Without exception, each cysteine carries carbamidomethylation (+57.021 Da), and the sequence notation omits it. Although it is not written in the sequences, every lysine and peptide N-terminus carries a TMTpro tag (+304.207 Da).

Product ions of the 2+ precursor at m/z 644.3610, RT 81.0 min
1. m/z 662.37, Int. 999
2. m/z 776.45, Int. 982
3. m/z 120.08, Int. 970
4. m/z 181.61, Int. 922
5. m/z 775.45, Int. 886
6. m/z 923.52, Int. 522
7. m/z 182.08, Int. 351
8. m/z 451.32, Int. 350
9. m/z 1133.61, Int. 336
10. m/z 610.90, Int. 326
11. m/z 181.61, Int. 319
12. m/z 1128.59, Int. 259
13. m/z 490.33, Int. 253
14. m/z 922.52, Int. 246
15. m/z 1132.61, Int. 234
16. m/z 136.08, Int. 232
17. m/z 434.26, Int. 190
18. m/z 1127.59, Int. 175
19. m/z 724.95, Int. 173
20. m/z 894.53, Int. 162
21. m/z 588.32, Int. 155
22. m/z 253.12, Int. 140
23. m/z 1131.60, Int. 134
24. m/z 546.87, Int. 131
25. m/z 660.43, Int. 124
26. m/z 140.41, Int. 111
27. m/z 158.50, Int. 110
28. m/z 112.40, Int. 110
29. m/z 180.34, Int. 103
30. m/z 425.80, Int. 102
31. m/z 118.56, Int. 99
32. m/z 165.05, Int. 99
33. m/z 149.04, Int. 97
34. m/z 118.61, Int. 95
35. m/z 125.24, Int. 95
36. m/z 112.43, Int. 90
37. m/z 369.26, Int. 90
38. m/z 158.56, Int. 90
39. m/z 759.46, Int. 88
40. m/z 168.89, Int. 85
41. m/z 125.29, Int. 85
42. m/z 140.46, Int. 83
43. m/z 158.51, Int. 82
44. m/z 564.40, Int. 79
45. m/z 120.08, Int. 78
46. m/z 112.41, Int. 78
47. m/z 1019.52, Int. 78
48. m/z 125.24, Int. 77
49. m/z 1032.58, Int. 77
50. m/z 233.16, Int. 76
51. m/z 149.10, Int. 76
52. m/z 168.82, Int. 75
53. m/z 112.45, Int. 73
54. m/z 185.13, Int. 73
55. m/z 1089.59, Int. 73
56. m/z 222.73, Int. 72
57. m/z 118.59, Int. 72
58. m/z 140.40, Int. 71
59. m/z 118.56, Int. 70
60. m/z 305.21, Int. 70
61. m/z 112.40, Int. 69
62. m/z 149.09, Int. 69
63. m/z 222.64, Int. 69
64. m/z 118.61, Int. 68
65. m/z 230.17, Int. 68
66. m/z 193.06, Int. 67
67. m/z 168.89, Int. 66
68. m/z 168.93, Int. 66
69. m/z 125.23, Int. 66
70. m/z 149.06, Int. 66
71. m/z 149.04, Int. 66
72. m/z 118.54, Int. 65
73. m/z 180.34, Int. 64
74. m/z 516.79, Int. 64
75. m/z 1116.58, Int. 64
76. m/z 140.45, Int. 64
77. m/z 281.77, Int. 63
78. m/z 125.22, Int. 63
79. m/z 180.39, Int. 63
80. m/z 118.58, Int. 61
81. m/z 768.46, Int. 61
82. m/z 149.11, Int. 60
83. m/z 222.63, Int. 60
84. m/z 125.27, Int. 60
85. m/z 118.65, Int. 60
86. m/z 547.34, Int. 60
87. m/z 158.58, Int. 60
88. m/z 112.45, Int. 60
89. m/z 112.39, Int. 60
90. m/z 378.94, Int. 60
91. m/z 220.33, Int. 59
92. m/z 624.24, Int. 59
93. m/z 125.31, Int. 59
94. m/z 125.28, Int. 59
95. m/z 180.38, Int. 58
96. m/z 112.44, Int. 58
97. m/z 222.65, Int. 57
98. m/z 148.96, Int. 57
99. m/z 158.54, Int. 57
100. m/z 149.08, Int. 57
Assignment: ELDLFLAY [99%]
Calculated monoisotopic mass: 1286.7083 Da; Precursor error: -0.7 ppm; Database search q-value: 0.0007; Protein's organism: Homo sapiens
Ion assignments:
120.08  F immonium
136.08  Y immonium
182.08  y1
253.12  y2
305.21  cleaved tag
434.26  b1
547.34  b2
662.37  b3
775.45  b4
894.53  a5
922.52  b5

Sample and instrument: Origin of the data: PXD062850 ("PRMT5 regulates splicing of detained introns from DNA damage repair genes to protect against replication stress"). The sample was sourced from Homo sapiens. The study asks why Merkel cell carcinoma cells are sensitive to PRMT5 inhibition. Cells were treated with a PRMT5 inhibitor for 4, 8 or 12 days and profiled by multiplexed TMT proteomics, alongside CRISPR screening and transcriptome analysis of detained intron splicing. The sample: material: Merkel cell carcinoma cells. Proteins were cut into peptides with trypsin. Fragmentation by HCD; spectra measured on Orbitrap Eclipse.